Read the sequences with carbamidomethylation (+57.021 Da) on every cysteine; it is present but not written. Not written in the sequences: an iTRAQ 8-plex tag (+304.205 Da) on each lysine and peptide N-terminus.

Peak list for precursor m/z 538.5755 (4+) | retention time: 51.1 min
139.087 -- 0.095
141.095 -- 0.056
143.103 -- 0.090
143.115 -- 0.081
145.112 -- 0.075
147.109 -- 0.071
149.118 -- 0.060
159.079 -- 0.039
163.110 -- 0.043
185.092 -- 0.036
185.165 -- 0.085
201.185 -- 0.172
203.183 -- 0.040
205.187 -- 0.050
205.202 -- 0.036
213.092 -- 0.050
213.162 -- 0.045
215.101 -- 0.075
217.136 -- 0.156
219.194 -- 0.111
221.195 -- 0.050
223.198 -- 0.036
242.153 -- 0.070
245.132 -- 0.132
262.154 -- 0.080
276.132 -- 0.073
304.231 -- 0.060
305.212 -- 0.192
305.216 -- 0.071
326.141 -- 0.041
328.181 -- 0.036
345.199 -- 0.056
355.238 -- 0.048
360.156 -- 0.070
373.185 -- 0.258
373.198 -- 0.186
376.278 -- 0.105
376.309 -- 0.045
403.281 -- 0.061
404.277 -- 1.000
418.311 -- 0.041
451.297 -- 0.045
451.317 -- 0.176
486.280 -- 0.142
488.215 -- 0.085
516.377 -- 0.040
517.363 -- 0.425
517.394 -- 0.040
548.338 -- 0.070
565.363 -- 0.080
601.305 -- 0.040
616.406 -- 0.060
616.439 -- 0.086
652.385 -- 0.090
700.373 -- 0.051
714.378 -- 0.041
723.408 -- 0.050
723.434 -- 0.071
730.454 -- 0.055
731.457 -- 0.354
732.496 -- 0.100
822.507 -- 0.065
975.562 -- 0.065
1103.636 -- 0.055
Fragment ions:
451.317  y1+ +K
565.363  y2+ +N
652.385  y3+ +S
723.434  y4+ +A
822.507  y5+ +V
404.277  b1+ +V
517.363  b2+ +I
616.439  b3+ +V
731.457  b4+ +D
1103.636  b7+ +PFQ
548.338  y2-NH3+
360.156  int DPF
373.185  int PFQ
488.215  int DPFQ
305.212  tag ion
Proposed sequence: VIVDPFQILVASNK [0.99]
Explained intensity: 48%; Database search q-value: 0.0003; Taxon: Felis catus; Observed mass: 2150.273 Da

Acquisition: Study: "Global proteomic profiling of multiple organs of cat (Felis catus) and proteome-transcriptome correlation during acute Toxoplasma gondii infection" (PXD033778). Biological source: Felis catus. Sample details: time: 7 days post-infection. The proteins were cleaved with trypsin. Note that the instrument was TripleTOF 5600.